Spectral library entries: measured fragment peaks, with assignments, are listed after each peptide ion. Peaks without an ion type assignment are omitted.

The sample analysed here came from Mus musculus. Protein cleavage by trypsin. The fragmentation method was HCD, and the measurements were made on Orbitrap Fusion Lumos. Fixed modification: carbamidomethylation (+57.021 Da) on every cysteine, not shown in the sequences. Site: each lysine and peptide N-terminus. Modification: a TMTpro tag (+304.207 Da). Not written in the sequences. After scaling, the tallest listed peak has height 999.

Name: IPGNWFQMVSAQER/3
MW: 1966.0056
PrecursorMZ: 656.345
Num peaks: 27
101.071 51 imm Q
120.081 382 imm F
159.092 725 imm W
175.119 153 y1
269.125 99 internal-PGN
276.135 80 internal-FQ
287.135 40 y2-NH3
305.215 120 whole tag
390.304 152 a1
418.299 999 b1
432.221 45 y3
455.205 38 internal-PGNW
465.728 35 y8-H2O++
503.258 116 y4
572.373 76 b3
590.290 361 y5
658.423 35 a4
686.417 643 b4
689.359 312 y6
820.401 356 y7
844.502 53 a5
872.496 220 b5
930.447 40 y8-H2O
931.436 92 y8-NH3
948.459 326 y8
1019.566 41 b6
1095.526 108 y9
Assignment confidence: 0.99

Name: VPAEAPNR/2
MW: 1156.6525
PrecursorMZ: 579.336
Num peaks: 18
158.092 35 y1-NH3
175.119 216 y1
229.129 47 y4++
272.136 67 y2-NH3
298.140 82 internal-PAE
305.215 283 whole tag
369.190 253 y3-NH3
376.289 357 a1
386.215 124 y3
404.284 913 b1
440.226 103 y4-NH3
457.253 678 y4
570.822 39 precursor-NH3++
572.375 78 b3
701.416 221 b4
737.359 131 y7-NH3
754.386 999 y7
772.454 187 b5
Assignment confidence: 0.99

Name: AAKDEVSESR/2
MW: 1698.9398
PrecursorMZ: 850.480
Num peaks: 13
175.119 236 y1
262.151 582 y2
305.214 115 whole tag
348.255 146 a1
376.250 182 b1
478.226 161 y4
577.295 371 y5
706.337 999 y6
841.472 317 precursor-H2O++
841.962 486 precursor-NH3++
994.619 312 b4
1324.710 131 y9
1438.800 174 b8
Assignment confidence: 0.99

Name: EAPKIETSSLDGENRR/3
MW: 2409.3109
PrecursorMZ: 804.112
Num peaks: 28
175.119 999 y1
305.215 100 whole tag
316.167 327 y5++
331.221 80 y2
406.263 56 a1
428.237 82 y3-NH3
434.257 308 b1
445.263 132 y3
457.216 163 internal-GENR
505.295 236 b2
517.829 62 b4++
567.779 73 y10++
574.371 77 b5++
613.317 82 y5-H2O
614.302 294 y5-NH3
631.328 807 y5
638.891 126 b6++
689.414 71 b7++
798.109 351 precursor-H2O+++
890.504 385 b11++
945.013 105 y14-NH3++
953.521 107 y14++
980.026 71 y15-H2O++
980.529 116 y15-NH3++
983.539 64 b13++
989.041 221 y15++
1134.547 55 y10
1246.567 63 y11-NH3
Assignment confidence: 0.99

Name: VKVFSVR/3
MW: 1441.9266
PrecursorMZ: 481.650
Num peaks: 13
120.081 290 imm F
158.093 156 y1-NH3
175.119 999 y1
305.215 193 whole tag
361.220 97 y3
404.284 208 b1
418.797 349 b2++
468.331 370 b3++
508.290 102 y4
520.333 74 y6++
541.865 329 b4++
576.379 211 b5-H2O++
585.383 401 b5++
Assignment confidence: 0.99